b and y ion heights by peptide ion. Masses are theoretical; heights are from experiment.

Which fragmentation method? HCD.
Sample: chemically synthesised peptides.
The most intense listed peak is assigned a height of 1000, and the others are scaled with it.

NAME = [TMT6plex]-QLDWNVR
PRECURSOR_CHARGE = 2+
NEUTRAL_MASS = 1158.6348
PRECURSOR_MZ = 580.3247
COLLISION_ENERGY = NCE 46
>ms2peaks
* mz[175.119] = 780 [y1]
* mz[274.187] = 110 [y2]
* mz[358.229] = 490 [b1]
* mz[388.230] = 60 [y3]
* mz[471.313] = 190 [b2]
* mz[574.310] = 670 [y4]
* mz[586.340] = 1000 [b3]
* mz[689.337] = 50 [y5]
* mz[772.419] = 80 [b4]
* mz[802.421] = 50 [y6]
* mz[886.462] = 90 [b5]
END

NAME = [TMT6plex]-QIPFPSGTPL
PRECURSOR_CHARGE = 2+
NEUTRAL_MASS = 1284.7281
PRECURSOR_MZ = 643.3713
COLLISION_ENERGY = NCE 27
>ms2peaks
* mz[229.155] = 1000 [y2]
* mz[330.202] = 30 [y3]
* mz[358.229] = 40 [b1]
* mz[471.313] = 180 [b2]
* mz[568.366] = 10 [b3]
* mz[571.309] = 80 [y6]
* mz[715.434] = 350 [b4]
* mz[815.430] = 20 [y8]
* mz[899.519] = 50 [b6]
* mz[956.540] = 50 [b7]
* mz[1057.588] = 580 [b8]
END

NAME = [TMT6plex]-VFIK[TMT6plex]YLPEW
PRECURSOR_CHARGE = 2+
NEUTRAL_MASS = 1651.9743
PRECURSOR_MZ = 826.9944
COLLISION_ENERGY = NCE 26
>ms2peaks
* mz[329.239] = 90 [b1]
* mz[431.193] = 220 [y3]
* mz[473.828] = 60 [b4^2]
* mz[476.307] = 40 [b2]
* mz[544.277] = 30 [y4]
* mz[555.360] = 140 [b5^2]
* mz[589.391] = 30 [b3]
* mz[611.902] = 1000 [b6^2]
* mz[660.428] = 40 [b7^2]
* mz[724.950] = 410 [b8^2]
* mz[946.649] = 30 [b4]
* mz[1064.598] = 50 [y6]
* mz[1109.712] = 80 [b5]
* mz[1177.682] = 30 [y7]
* mz[1222.796] = 330 [b6]
* mz[1324.750] = 120 [y8]
END

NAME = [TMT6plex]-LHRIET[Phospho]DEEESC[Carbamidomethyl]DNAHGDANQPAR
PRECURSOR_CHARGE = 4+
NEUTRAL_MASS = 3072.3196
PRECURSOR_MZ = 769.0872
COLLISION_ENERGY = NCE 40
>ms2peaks
* mz[175.119] = 220 [y1]
* mz[240.660] = 30 [b2^2]
* mz[318.711] = 100 [b3^2]
* mz[343.209] = 200 [y3]
* mz[343.254] = 70 [b1]
* mz[439.774] = 180 [b5^2]
* mz[471.267] = 60 [y4]
* mz[480.313] = 50 [b2]
* mz[483.231] = 450 [y9^2]
* mz[518.750] = 40 [y10^2]
* mz[575.771] = 40 [y11^2]
* mz[585.310] = 90 [y5]
* mz[587.795] = 40 [b7^2]
* mz[636.414] = 20 [b3]
* mz[652.316] = 70 [b8^2]
* mz[656.347] = 460 [y6]
* mz[716.837] = 80 [b9^2]
* mz[756.816] = 40 [y14^2]
* mz[771.374] = 210 [y7]
* mz[821.337] = 40 [y15^2]
* mz[828.396] = 1000 [y8]
* mz[878.541] = 30 [b5]
* mz[965.455] = 330 [y9]
* mz[1036.492] = 70 [y10]
END

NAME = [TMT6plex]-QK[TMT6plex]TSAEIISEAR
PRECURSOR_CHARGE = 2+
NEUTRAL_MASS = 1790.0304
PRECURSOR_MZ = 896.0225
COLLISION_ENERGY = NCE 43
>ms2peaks
* mz[175.119] = 520 [y1]
* mz[246.156] = 630 [y2]
* mz[358.229] = 260 [b1]
* mz[375.199] = 50 [y3]
* mz[462.231] = 110 [y4]
* mz[552.327] = 1000 [b6^2]
* mz[575.315] = 70 [y5]
* mz[608.869] = 230 [b7^2]
* mz[665.411] = 70 [b8^2]
* mz[688.399] = 190 [y6]
* mz[708.927] = 40 [b9^2]
* mz[715.487] = 90 [b2]
* mz[888.479] = 70 [y8]
* mz[903.566] = 40 [b4]
* mz[974.604] = 70 [b5]
* mz[975.511] = 60 [y9]
* mz[1076.558] = 60 [y10]
* mz[1103.646] = 190 [b6]
* mz[1216.730] = 50 [b7]
* mz[1616.926] = 60 [b11]
END

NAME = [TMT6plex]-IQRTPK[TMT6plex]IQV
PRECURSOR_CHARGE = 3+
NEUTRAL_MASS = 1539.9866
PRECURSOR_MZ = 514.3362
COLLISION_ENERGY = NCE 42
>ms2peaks
* mz[118.086] = 120 [y1]
* mz[246.145] = 173 [y2]
* mz[314.211] = 573 [b3^2]
* mz[343.254] = 1000 [b1]
* mz[359.229] = 40 [y3]
* mz[364.734] = 107 [b4^2]
* mz[407.273] = 27 [y5^2]
* mz[471.313] = 547 [b2]
* mz[535.848] = 40 [y7^2]
* mz[591.890] = 93 [b6^2]
* mz[599.877] = 187 [y8^2]
* mz[627.414] = 120 [b3]
* mz[648.432] = 53 [b7^2]
* mz[716.487] = 93 [y4]
* mz[728.462] = 53 [b4]
* mz[813.540] = 360 [y5]
* mz[825.514] = 200 [b5]
* mz[914.587] = 133 [y6]
* mz[1198.747] = 13 [y8]
END

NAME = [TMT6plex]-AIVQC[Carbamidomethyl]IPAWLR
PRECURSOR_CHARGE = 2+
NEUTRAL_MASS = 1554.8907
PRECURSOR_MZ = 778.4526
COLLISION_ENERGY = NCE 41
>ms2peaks
* mz[175.119] = 580 [y1]
* mz[288.203] = 80 [y2]
* mz[301.207] = 1000 [b1]
* mz[414.291] = 650 [b2]
* mz[458.247] = 30 [y7^2]
* mz[474.282] = 70 [y3]
* mz[513.360] = 440 [b3]
* mz[545.319] = 20 [y4]
* mz[641.418] = 410 [b4]
* mz[642.372] = 310 [y5]
* mz[755.456] = 90 [y6]
* mz[801.449] = 430 [b5]
* mz[914.533] = 180 [b6]
* mz[1011.586] = 10 [b7]
* mz[1043.546] = 120 [y8]
* mz[1082.623] = 60 [b8]
* mz[1142.614] = 170 [y9]
* mz[1255.698] = 90 [y10]
END